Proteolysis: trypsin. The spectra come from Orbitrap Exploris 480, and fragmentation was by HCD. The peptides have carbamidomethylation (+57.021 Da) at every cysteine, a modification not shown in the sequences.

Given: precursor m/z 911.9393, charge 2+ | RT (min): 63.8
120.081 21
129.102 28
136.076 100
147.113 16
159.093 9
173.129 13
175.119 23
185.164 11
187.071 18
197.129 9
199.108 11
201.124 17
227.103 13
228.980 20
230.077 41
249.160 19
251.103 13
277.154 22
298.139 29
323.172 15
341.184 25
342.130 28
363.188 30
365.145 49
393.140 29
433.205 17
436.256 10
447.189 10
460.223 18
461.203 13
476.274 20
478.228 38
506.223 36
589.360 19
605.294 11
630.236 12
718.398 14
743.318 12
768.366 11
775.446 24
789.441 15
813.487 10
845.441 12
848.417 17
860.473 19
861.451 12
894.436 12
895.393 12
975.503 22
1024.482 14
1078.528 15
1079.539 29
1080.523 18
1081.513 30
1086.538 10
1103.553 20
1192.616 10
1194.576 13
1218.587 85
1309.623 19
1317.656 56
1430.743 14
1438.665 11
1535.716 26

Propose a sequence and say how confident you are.
GGDYLVDQDAAELLSEK (0.99)

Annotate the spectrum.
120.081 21 ?
129.102 28 y1-H2O
136.076 100 imm. Y
147.113 16 y1
159.093 9 ?
173.129 13 int LS-CO
175.119 23 ?
185.164 11 ?
187.071 18 int DA
197.129 9 ?
199.108 11 ?
201.124 17 int LS
227.103 13 ?
228.980 20 ?
230.077 41 b3
249.160 19 int YL-CO
251.103 13 ?
277.154 22 int YL
298.139 29 ?
323.172 15 ?
341.184 25 ?
342.130 28 ?
363.188 30 y3
365.145 49 a4
393.140 29 b4
433.205 17 ?
436.256 10 ?
447.189 10 ?
460.223 18 ?
461.203 13 ?
476.274 20 y4
478.228 38 a5
506.223 36 b5
589.360 19 y5
605.294 11 b6
630.236 12 ?
718.398 14 y6
743.318 12 ?
768.366 11 ?
775.446 24 ?
789.441 15 y7
813.487 10 ?
845.441 12 ?
848.417 17 ?
860.473 19 y8
861.451 12 ?
894.436 12 ?
895.393 12 ?
975.503 22 y9
1024.482 14 ?
1078.528 15 ?
1079.539 29 ?
1080.523 18 ?
1081.513 30 ?
1086.538 10 y10-NH3
1103.553 20 y10
1192.616 10 ?
1194.576 13 ?
1218.587 85 y11
1309.623 19 ?
1317.656 56 y12
1430.743 14 y13
1438.665 11 ?
1535.716 26 ?

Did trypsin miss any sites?
None.

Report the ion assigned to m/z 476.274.
m/z 476.274 corresponds to y4, i.e. the last 4 residues (LSEK), charge 1+.

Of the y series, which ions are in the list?
y1, y3, y4, y5, y6, y7, y8, y9, y10, y11, y12 and y13.

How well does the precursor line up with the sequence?
Referenced to the computed m/z of 911.9389, the error is +0.4 ppm.